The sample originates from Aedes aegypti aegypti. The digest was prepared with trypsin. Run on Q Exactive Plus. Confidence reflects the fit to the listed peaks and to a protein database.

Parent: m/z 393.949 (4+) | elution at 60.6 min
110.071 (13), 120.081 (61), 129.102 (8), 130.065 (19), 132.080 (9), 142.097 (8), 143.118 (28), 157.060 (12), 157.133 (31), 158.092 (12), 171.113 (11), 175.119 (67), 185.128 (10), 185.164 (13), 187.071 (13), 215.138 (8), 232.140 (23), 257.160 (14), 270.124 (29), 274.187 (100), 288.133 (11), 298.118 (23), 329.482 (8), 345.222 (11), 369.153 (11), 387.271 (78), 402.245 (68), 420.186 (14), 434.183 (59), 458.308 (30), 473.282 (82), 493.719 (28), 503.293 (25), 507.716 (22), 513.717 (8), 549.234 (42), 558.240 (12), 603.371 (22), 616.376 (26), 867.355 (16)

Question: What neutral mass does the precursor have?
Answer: 1571.767 Da, the result of (m/z minus 1.00728) times 4.

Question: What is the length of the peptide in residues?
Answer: 13 residues long.

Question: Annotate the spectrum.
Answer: {"y1+": 175.119, "y2+": 274.187, "y3+": 387.271, "y4+": 458.308, "b2+": 187.071, "b7+": 867.355, "b7++": 434.183, "b8++": 507.716, "b9++": 558.240, "y1-NH3+": 158.092, "y2-NH3+": 257.160, "b9-H2O++": 549.234, "internal AL-CO": 157.133, "internal AL": 185.128, "H immonium": 110.071, "F immonium": 120.081}

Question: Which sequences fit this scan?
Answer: ADEHREEFTALVR
Match confidence: firm, 99%

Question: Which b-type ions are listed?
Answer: b2, b7, b8 and b9.

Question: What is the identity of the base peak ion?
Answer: At m/z 274.187 the ion is y2+, which denotes the last 2 residues (VR), charge 1+.

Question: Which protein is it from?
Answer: Bacteria-responsive protein 1 (A0A1S4F0I0), residues 191 to 203; number of other genes with the same peptide: 2.